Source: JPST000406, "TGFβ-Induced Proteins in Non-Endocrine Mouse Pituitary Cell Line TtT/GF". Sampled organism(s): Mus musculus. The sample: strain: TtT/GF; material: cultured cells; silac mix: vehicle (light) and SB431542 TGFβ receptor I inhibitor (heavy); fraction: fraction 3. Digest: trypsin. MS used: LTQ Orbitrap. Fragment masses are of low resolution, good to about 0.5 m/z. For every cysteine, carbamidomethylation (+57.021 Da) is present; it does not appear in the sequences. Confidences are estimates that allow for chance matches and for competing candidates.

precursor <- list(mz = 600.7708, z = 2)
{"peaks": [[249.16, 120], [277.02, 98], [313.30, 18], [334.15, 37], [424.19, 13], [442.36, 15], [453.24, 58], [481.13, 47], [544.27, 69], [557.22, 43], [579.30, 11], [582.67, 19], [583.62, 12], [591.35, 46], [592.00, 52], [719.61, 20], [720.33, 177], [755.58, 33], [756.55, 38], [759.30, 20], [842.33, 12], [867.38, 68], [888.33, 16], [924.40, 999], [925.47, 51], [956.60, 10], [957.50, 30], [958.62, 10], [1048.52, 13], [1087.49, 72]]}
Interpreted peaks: 557.22 (y4+), 720.33 (y5+), 867.38 (y6+), 924.40 (y7+), 1087.49 (y8+), 544.27 (y8++), 277.02 (b2+), 334.15 (b3+), 481.13 (b4+), 759.30 (b6+), 249.16 (a2+), 453.24 (a4+), 592.00 (parent-H2O++), 925.47 (y7+ isotope)
Candidate sequences: {"IYGFYDECK(+6)": "99%"}
PTMs: a heavy SILAC label on K9; Molecular formula: C49[13C]6H75N11O17S; Calculated monoisotopic mass: 1199.5264 Da; Mass error: +0.5 ppm; Share of listed intensity explained: 86%; Bonds covered: 6 of 8; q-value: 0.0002; Neutral mass: 1199.527 Da